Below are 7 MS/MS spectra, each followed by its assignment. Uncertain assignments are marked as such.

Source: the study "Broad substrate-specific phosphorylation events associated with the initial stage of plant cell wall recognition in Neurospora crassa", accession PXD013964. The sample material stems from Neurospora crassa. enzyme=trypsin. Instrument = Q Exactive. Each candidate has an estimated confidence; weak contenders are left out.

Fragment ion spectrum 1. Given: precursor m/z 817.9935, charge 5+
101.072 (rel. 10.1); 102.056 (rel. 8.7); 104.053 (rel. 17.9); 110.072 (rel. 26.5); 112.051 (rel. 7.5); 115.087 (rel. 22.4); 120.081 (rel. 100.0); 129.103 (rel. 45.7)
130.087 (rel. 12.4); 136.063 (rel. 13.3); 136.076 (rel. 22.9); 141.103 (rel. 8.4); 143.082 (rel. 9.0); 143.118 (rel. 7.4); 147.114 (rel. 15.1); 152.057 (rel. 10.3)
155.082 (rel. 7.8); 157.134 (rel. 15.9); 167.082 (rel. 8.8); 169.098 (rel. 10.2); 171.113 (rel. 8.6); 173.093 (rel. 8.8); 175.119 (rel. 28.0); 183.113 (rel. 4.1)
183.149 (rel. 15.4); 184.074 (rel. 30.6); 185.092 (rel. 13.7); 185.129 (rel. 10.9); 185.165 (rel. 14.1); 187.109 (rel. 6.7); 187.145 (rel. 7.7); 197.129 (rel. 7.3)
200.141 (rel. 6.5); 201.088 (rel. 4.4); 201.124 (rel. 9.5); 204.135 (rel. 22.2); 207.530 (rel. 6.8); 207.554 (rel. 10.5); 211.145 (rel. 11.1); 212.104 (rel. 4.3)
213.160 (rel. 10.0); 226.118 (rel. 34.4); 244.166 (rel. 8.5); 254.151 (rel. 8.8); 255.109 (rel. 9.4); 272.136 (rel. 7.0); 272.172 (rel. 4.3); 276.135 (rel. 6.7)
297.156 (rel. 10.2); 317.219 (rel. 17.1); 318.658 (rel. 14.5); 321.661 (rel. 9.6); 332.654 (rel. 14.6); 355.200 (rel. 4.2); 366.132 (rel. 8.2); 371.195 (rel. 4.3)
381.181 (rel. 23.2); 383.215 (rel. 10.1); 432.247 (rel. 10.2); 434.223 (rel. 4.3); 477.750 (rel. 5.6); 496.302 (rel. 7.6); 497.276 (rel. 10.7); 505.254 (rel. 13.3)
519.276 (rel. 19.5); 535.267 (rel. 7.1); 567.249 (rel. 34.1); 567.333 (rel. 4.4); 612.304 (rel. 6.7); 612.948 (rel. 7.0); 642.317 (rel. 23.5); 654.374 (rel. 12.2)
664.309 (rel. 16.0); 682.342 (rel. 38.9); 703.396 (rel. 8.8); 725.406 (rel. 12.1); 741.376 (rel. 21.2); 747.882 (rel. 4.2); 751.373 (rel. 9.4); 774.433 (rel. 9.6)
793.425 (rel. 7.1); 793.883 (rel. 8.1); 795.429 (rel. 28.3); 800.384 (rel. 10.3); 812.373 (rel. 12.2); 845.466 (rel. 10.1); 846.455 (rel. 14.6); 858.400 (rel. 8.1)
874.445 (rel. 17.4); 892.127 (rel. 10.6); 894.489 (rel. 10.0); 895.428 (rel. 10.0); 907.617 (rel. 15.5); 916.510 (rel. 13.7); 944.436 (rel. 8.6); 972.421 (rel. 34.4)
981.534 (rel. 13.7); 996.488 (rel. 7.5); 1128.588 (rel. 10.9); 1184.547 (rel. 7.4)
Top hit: DRPES(ph)PPLPQAETETTPGKEEAEATTLFSVLYSDIGK as its M+2 isotope
Est. probability: 0.90
Modifications: phosphorylation on S5 | Intensity explained: 42% | Protein: LYC1 C-terminal domain-containing protein (NCU07895, Q7S881) | Protein's organism: Neurospora crassa
Ions assigned: 101.072 immonium Q | 102.056 immonium E | 120.081 immonium F | 129.103 y1-H2O | 130.087 y1-NH3 | 136.076 immonium Y | 147.114 y1 | 187.109 y2-NH3 | 204.135 y2 | 255.109 b2-NH3 | 272.136 b2 | 297.156 int(PQA) | 317.219 y3 | 332.654 b6-H3PO4++ | 366.132 int(YSD) | 381.181 b7-H3PO4++ | 432.247 y4 | 519.276 y5 | 567.249 b5-H3PO4 | 612.304 int(PGKEEA) | 664.309 b6-H3PO4 | 682.342 y6 | 795.429 y7 | 874.445 b8-H3PO4 | 894.489 y8 | 972.421 b8 | 981.534 y9 | 1128.588 y10

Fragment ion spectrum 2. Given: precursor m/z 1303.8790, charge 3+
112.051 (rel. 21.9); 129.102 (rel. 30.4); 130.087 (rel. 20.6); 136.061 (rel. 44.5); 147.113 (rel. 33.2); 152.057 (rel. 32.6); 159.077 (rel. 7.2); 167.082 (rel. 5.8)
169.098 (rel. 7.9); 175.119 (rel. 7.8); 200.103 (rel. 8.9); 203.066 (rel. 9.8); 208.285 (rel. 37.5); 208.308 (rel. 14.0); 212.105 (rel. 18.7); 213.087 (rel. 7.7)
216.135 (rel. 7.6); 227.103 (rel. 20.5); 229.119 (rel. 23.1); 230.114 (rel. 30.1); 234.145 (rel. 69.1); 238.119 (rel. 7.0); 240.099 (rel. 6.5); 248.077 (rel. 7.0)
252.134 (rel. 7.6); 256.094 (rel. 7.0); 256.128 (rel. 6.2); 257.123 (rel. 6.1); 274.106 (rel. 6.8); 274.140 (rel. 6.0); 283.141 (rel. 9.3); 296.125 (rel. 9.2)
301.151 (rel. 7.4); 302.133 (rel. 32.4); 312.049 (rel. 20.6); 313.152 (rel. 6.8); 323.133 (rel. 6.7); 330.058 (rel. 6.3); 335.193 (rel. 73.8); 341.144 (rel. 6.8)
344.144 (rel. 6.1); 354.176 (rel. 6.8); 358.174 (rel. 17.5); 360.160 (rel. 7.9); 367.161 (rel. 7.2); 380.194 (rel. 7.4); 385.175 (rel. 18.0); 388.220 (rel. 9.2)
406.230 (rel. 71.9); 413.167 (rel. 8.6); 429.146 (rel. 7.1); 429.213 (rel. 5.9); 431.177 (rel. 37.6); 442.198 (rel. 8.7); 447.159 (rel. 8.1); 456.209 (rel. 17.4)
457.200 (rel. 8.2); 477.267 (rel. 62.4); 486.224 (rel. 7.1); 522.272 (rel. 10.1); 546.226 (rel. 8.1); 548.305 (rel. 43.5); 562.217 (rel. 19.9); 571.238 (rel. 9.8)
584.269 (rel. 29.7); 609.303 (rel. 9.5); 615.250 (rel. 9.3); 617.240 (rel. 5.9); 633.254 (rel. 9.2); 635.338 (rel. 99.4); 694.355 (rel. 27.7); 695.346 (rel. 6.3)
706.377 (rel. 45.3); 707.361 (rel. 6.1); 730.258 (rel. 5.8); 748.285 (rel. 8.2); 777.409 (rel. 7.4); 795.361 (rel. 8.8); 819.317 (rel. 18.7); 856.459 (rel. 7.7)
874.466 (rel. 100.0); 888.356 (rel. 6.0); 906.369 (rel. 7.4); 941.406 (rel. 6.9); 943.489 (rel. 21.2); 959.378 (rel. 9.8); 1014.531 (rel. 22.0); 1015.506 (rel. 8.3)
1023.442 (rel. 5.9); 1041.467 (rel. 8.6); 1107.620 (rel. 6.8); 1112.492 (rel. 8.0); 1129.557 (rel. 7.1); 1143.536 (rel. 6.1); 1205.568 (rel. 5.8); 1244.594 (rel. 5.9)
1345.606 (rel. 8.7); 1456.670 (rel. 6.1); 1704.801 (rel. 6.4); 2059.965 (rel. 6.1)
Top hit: SDVEMADASAAQT(ph)PAPESAAQTQQTDDAS(ph)PAASAAATSK as its M+1 isotope
Est. probability: 0.75
Other candidates: SDVEMADAS(ph)AAQTPAPESAAQTQQTDDAS(ph)PAASAAATSK as its M+1 isotope - 0.20
The peaks do not settle the modification site.
Protein: PWWP domain-containing protein (crf4-3, Q7SH45) | Protein's organism: Neurospora crassa
Ions assigned for the first candidate: 129.102 y1-H2O | 130.087 y1-NH3 | 147.113 y1 | 159.077 int(AS) | 169.098 int(PA) | 200.103 int(AQ) | 203.066 b2 | 212.105 int(QT-H2O) | 216.135 y2-H2O | 227.103 int(PE) | 229.119 int(VE) | 230.114 int(QT) | 234.145 y2 | 256.094 int(DAS-H2O) | 257.123 int(QQ) | 274.106 int(DAS) | 274.140 a3 | 283.141 int(AQT-H2O) | 301.151 int(AQT) | 302.133 b3 | 335.193 y3 | 344.144 int(DVE) | 358.174 int(QTQ) | 360.160 int(VEM) | 385.175 int(APES) | 388.220 y4-H2O | 406.230 y4 | 413.167 b4-H2O | 429.213 int(AQTQ) | 431.177 b4 | 456.209 int(PESAA) | 477.267 y5 | 548.305 y6 | 562.217 b5 | 584.269 int(PESAAQ) | 615.250 b6-H2O | 633.254 b6 | 635.338 y7 | 706.377 y8 | 748.285 b7 | 777.409 y9 | 819.317 b8 | 856.459 y10-H2O | 874.466 y10 | 943.489 y11-H3PO4 | 959.378 b10-H2O | 1014.531 y12-H3PO4 | 1023.442 y11-H2O | 1041.467 y11 | 1112.492 y12 | 1129.557 y13-H3PO4 | 1143.536 y24-H3PO4++ | 1244.594 y14-H3PO4 | 1345.606 y15-H3PO4 | 2059.965 y22-H3PO4

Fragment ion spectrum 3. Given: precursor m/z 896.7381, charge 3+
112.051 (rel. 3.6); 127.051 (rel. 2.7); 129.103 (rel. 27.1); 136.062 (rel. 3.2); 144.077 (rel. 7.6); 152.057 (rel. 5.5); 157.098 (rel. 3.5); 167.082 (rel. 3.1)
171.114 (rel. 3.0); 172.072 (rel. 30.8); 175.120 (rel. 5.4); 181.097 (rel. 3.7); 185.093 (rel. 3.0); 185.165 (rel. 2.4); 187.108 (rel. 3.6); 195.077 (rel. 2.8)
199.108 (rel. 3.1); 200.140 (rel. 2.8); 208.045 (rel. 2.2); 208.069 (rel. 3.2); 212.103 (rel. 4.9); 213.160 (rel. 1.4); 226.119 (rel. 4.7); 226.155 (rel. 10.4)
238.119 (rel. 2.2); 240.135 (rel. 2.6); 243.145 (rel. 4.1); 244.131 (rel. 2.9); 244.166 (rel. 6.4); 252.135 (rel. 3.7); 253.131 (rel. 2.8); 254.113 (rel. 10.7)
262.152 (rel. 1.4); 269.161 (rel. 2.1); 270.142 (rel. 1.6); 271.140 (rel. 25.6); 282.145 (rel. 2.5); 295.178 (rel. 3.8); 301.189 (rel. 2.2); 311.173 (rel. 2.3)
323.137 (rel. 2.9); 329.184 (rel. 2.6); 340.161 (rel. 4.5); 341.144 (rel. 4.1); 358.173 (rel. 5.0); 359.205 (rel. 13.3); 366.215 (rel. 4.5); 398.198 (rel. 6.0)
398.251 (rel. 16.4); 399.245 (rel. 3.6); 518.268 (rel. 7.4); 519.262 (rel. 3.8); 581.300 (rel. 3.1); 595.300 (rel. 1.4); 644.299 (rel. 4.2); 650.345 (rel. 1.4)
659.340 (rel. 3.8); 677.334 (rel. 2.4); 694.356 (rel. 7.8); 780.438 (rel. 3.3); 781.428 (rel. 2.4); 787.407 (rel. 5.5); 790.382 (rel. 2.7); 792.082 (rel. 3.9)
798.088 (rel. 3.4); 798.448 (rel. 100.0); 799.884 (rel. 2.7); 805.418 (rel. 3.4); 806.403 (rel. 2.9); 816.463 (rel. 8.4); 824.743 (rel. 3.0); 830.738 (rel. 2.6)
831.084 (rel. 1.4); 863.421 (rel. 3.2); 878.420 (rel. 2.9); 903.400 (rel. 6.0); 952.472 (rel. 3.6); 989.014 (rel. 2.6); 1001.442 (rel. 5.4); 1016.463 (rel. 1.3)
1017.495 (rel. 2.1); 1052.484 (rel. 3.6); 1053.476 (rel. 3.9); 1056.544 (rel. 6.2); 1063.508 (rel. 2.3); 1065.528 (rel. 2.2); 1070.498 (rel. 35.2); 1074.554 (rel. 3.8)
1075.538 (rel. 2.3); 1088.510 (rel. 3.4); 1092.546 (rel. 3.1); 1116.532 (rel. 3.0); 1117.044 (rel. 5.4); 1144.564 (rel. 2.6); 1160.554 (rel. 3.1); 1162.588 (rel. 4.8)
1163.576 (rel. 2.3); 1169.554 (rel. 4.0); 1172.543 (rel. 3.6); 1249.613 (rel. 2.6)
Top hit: NGVSPTTGANYTEKVPS(ph)NGTNGAQSR as its M+1 isotope
Est. probability: 0.75
Other candidates: NGVSPTTGAN(deam)YTEKVPS(ph)NGTNGAQSR - 0.10
A deamidated peptide is hard to tell from a heavier isotope of the unmodified one.
Protein: DUF221 domain-containing protein (NCU06986, V5INW6) | Protein's organism: Neurospora crassa
Ions assigned for the first candidate: 144.077 a2 | 172.072 b2 | 175.120 y1 | 226.119 int(GVS-H2O) | 243.145 a3 | 244.131 int(GVS) | 253.131 b3-H2O | 254.113 b3-NH3 | 262.152 y2 | 271.140 b3 | 340.161 b4-H2O | 341.144 b4-NH3 | 358.173 b4 | 518.268 y5 | 790.382 y8 | 1017.495 y20-H3PO4++ | 1070.498 y11-H3PO4 | 1116.532 y22-H3PO4++

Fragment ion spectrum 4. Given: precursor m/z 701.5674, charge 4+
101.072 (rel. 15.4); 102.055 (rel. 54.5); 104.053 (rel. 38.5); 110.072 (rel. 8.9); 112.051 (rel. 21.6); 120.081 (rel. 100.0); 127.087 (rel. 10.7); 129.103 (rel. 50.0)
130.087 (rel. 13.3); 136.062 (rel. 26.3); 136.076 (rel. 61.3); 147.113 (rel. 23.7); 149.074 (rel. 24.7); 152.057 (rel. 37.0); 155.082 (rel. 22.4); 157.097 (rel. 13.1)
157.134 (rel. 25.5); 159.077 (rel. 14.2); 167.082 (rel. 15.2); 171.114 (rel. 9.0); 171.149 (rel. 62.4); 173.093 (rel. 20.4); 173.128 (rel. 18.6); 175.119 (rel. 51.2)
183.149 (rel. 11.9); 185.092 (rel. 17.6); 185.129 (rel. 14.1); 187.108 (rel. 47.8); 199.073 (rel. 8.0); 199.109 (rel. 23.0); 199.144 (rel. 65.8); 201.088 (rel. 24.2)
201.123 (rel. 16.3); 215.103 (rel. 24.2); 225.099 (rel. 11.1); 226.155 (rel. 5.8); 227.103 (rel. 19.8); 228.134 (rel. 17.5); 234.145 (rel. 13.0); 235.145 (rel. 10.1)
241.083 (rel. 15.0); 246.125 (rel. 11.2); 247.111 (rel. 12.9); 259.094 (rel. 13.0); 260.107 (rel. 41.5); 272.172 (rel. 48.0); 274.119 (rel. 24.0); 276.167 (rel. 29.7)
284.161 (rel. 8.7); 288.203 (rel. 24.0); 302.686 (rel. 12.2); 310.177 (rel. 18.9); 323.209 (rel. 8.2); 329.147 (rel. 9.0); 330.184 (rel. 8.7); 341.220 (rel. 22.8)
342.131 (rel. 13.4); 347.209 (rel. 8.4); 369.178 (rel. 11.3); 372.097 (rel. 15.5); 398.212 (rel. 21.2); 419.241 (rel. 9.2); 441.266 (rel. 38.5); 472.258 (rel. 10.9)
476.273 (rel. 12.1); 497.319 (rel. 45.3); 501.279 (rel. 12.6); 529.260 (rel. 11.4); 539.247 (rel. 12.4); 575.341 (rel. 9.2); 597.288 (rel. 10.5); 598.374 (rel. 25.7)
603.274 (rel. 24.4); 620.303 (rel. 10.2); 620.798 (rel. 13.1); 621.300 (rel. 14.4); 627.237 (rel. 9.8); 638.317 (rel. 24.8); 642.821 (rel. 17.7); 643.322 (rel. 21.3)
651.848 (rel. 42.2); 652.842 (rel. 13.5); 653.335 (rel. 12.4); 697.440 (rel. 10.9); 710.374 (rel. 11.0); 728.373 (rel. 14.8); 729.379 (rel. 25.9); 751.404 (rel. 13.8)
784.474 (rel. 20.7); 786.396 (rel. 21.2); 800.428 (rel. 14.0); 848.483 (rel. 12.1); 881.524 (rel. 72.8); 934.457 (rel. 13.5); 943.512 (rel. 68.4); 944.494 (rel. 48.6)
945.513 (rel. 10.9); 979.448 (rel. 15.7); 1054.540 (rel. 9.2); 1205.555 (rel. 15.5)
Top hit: AES(ph)PSDRS(ph)PDSEYVGALPSVTPPKR as its M+1 isotope
Est. probability: 0.35
Other candidates: AES(ph)PSDRSPDS(ph)EYVGALPSVTPPKR as its M+1 isotope - 0.10; AESPSDRS(ph)PDS(ph)EYVGALPSVTPPKR as its M+1 isotope - 0.10; AESPS(ph)DRS(ph)PDSEYVGALPSVTPPKR as its M+1 isotope - 0.10
The peaks do not settle the modification site.
Ions assigned for the first candidate: 102.055 immonium E | 136.076 immonium Y | 173.093 a2 | 175.119 y1 | 201.088 b2 | 441.266 y8++ | 497.319 y4 | 598.374 y5 | 697.440 y6 | 784.474 y7 | 881.524 y8

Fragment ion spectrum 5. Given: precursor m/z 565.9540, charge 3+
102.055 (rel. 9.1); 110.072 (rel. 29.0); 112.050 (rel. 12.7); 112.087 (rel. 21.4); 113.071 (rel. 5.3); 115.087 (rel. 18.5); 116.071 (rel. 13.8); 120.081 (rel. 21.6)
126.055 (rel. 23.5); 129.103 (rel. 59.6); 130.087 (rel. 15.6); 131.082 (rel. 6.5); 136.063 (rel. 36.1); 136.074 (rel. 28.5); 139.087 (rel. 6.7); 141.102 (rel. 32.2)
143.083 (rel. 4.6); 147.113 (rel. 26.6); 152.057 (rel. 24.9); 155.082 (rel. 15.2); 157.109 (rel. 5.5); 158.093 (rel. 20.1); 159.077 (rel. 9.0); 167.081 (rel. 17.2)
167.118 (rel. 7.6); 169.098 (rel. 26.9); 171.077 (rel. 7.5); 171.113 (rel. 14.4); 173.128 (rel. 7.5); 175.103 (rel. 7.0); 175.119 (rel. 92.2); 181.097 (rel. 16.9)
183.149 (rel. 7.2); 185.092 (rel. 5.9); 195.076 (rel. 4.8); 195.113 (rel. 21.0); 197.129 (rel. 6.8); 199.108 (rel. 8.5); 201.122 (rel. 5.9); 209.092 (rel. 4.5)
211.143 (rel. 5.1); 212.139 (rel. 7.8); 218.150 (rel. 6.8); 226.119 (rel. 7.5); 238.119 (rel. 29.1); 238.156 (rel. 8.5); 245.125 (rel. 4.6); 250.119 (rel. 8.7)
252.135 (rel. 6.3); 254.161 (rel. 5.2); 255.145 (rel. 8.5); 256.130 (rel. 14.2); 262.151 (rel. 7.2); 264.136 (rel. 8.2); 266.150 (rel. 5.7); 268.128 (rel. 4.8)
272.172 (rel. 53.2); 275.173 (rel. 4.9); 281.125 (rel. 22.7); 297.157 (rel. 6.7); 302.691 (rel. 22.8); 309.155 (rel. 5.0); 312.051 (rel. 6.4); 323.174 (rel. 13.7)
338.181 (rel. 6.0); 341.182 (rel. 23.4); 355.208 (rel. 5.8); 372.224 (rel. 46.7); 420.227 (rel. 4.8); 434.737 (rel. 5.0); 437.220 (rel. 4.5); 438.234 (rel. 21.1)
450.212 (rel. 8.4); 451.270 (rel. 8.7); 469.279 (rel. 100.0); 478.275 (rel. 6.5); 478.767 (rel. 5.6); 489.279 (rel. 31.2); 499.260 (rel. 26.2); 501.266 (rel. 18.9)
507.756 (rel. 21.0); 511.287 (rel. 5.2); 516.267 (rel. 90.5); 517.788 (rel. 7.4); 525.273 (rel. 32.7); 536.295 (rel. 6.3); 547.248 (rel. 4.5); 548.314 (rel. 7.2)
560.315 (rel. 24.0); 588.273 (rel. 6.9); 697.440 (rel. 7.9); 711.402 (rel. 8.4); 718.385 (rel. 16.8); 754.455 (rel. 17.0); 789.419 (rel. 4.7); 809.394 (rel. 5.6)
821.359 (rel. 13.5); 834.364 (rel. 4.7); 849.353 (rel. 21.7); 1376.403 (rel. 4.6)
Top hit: SIKT(ph)AEVPASAAGGLSR as its M+1 isotope
Est. probability: 0.70
Other candidates: S(ph)IKTAEVPASAAGGLSR as its M+1 isotope - 0.20
The peaks do not settle the modification site.
Protein: Transcriptional co-activator (NCU04320, Q7S7L0) | Protein's organism: Neurospora crassa
Ions assigned for the first candidate: 102.055 immonium E | 112.087 immonium R-NH3 | 157.109 y1-H2O | 158.093 y1-NH3 | 173.128 a2 | 175.119 y1 | 201.122 b2 | 245.125 y2-NH3 | 262.151 y2 | 434.737 y10-H2O++ | 489.279 y5 | 560.315 y6 | 711.402 b7-H3PO4 | 718.385 y8 | 789.419 y9

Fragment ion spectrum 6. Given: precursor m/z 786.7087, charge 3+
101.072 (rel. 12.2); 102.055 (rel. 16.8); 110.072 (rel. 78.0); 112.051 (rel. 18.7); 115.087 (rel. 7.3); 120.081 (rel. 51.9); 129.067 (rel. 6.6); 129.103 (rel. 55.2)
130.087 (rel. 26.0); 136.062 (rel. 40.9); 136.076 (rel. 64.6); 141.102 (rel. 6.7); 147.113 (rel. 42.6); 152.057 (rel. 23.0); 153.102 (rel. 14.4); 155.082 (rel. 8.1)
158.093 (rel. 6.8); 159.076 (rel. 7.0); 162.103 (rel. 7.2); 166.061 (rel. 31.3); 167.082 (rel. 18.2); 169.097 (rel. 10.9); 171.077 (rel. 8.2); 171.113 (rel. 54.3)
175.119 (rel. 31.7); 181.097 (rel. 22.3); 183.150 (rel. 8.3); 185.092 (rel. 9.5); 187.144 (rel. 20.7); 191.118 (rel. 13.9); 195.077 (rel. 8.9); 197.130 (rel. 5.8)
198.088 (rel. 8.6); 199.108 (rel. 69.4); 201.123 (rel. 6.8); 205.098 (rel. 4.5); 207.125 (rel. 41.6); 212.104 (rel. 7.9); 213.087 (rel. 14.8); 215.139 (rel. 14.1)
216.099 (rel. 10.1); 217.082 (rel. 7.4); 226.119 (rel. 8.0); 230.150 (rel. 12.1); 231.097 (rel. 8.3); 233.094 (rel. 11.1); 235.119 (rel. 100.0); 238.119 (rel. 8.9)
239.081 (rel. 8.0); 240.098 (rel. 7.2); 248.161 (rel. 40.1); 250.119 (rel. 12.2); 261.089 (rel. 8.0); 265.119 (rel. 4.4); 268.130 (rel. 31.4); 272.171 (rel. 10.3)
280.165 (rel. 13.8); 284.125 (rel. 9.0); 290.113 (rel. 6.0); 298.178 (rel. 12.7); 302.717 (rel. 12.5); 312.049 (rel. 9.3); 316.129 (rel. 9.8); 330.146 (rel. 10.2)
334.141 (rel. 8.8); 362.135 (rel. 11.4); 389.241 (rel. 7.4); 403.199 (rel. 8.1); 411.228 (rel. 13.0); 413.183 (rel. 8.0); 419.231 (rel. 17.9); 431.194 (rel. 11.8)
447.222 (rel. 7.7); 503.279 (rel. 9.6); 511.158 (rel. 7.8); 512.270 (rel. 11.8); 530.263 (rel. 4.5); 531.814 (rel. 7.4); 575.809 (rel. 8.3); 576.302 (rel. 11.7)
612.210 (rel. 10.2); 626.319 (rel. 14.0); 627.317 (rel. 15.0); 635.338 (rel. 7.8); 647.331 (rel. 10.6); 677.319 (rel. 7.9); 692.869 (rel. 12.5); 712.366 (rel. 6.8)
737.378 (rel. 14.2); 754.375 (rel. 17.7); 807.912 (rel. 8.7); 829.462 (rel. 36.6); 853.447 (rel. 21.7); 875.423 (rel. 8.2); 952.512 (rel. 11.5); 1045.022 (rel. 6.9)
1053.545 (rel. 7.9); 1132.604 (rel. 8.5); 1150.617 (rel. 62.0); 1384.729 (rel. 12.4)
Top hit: TPS(ph)YTITEPHPTVVQNTYTK as its M+1 isotope
Est. probability: 0.65
Other candidates: T(ph)PSYTITEPHPTVVQNTYTK as its M+1 isotope - 0.20; TPSYT(ph)ITEPHPTVVQNTYTK as its M+1 isotope - 0.10
The peaks do not settle the modification site.
Protein: Uncharacterized protein (NCU04249, Q1K7J1) | Protein's organism: Neurospora crassa
Ions assigned for the first candidate: 101.072 immonium Q | 102.055 immonium E | 110.072 immonium H | 129.103 y1-H2O | 130.087 y1-NH3 | 136.076 immonium Y | 147.113 y1 | 171.113 a2 | 181.097 b2-H2O | 187.144 int(TI-CO) | 197.130 int(TI-H2O) | 198.088 int(NT-H2O) | 199.108 b2 | 201.123 int(TV) | 207.125 int(PH-CO) | 213.087 int(TE-H2O) | 215.139 int(TI) | 216.099 int(NT) | 230.150 y2-H2O | 231.097 int(TE) | 235.119 int(PH) | 248.161 y2 | 265.119 int(YT) | 268.130 b3-H3PO4 | 280.165 int(PTV-H2O) | 298.178 int(PTV) | 411.228 y3 | 431.194 b4-H3PO4 | 511.158 b4-H2O | 512.270 y4 | 575.809 y10++ | 612.210 b5-H2O | 626.319 y5 | 627.317 y5 M+1 | 635.338 y11-H2O++ | 692.869 y12++ | 754.375 y6 | 807.912 y14++ | 853.447 y7 | 875.423 b8-H3PO4 | 952.512 y8 | 1053.545 y9 | 1132.604 y10-H2O | 1150.617 y10 | 1384.729 y12

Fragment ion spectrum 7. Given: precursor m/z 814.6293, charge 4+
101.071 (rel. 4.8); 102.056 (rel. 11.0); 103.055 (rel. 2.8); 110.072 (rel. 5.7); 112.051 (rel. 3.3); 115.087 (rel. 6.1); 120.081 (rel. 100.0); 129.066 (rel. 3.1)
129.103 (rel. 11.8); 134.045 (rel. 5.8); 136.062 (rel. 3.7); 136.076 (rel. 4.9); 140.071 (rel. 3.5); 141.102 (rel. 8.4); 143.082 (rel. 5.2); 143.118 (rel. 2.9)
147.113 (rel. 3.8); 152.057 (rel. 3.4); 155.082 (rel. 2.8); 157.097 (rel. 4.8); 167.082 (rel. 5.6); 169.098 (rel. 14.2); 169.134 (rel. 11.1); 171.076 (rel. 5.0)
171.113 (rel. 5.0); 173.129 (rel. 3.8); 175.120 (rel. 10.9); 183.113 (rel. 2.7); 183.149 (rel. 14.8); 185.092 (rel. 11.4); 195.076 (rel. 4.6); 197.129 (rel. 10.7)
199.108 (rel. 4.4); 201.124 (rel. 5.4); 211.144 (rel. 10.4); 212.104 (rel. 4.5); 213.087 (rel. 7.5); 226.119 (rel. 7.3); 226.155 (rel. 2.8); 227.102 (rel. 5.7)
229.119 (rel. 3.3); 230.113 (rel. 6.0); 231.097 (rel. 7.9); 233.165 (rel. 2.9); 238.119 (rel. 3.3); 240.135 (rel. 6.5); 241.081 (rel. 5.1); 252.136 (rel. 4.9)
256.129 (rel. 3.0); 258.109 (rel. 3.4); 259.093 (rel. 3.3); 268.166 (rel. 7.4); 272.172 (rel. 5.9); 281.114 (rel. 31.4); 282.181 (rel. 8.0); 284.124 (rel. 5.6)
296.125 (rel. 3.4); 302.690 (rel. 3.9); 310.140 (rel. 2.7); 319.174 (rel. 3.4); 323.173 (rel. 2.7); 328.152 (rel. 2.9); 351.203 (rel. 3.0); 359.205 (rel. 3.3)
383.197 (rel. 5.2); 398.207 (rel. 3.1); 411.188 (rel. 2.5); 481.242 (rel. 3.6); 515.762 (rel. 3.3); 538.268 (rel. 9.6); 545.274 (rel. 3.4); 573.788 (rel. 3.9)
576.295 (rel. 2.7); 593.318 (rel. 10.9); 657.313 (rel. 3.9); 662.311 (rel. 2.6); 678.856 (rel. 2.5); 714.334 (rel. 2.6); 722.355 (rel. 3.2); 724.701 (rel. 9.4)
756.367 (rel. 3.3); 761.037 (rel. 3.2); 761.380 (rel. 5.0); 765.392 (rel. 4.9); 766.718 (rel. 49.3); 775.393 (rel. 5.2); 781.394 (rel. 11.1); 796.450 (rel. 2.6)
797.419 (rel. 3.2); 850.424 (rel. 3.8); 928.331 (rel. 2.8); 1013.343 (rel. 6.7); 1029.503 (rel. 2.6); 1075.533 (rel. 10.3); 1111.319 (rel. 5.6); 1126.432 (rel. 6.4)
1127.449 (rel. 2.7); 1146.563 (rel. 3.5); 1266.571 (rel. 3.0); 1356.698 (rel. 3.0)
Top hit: QTTSTSDENAKLDS(ph)PEIPIAPQQEPHSPR as its M+2 isotope
Est. probability: 0.35
Other candidates: QTTSTSDEN(deam)AKLDS(ph)PEIPIAPQQEPHSPR as its M+1 isotope - 0.20; QTTS(ph)TSDENAKLDSPEIPIAPQQEPHSPR as its M+2 isotope - 0.10; QTTSTS(ph)DENAKLDSPEIPIAPQQEPHSPR as its M+2 isotope - 0.10
Ions assigned for the first candidate: 101.071 a1 | 102.056 immonium E | 110.072 immonium H | 175.120 y1 | 212.104 b2-H2O | 213.087 b2-NH3 | 230.113 b2 | 272.172 y2 | 359.205 y3 | 538.268 y9++ | 573.788 y10++ | 576.295 y5-NH3 | 593.318 y5 | 678.856 y12++ | 722.355 y6 | 850.424 y7 | 1075.533 y9 | 1146.563 y10 | 1266.571 b23++ | 1356.698 y12